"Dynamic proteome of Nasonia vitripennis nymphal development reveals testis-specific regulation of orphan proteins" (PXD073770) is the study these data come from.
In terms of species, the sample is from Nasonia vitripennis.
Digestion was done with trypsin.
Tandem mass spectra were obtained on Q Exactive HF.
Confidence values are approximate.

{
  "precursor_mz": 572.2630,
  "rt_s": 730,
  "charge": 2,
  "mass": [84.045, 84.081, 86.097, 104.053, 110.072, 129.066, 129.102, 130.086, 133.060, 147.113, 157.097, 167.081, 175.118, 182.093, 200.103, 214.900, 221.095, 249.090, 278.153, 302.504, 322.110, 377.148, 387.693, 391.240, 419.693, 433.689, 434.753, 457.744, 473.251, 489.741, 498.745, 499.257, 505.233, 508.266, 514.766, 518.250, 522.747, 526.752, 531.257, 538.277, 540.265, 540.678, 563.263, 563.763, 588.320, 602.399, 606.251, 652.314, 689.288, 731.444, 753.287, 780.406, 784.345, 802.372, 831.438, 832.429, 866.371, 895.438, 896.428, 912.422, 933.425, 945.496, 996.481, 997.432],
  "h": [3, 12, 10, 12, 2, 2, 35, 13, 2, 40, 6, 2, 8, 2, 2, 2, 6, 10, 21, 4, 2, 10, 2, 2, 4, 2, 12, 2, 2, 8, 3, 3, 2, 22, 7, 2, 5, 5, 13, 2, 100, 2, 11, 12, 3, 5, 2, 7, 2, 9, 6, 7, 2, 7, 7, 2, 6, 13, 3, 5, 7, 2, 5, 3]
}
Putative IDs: {"M[+15.9949]TDKNM[+15.9949]LMK": 0.99}
Modifications: oxidation on M1 and oxidation on M6
Share of listed intensity explained: 70%
Cleavages seen: 8 of 8
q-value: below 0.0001
Protein match: Uncharacterized protein (A0A7M7TCF4)
Taxon: Nasonia vitripennis
Stretches of unproven order: none
Peak identities: 540.265 = prec-CH4SO++, 147.113 = y1+, 129.102 = y1-H2O+, 278.153 = y2+, 130.086 = y1-NH3+, 895.438 = y7+, 563.763 = prec-H2O++ isotope, 84.081 = Imm-K-NH3, 104.053 = Imm-M, 563.263 = prec-H2O++, 249.090 = b2+, 86.097 = Imm-L/I, 377.148 = b6++, 489.741 = y8-H2O++, 831.438 = y7-CH4SO+, 780.406 = y6+, 802.372 = b7-CH4SO+, 652.314 = y5+, 866.371 = b7+, 221.095 = a2+, 753.287 = b6+, 996.481 = y8+, 588.320 = y5-CH4SO+, 498.745 = y8++, 433.689 = b7++, 391.240 = y3+, 606.251 = b5+, 538.277 = y4+, 689.288 = b6-CH4SO+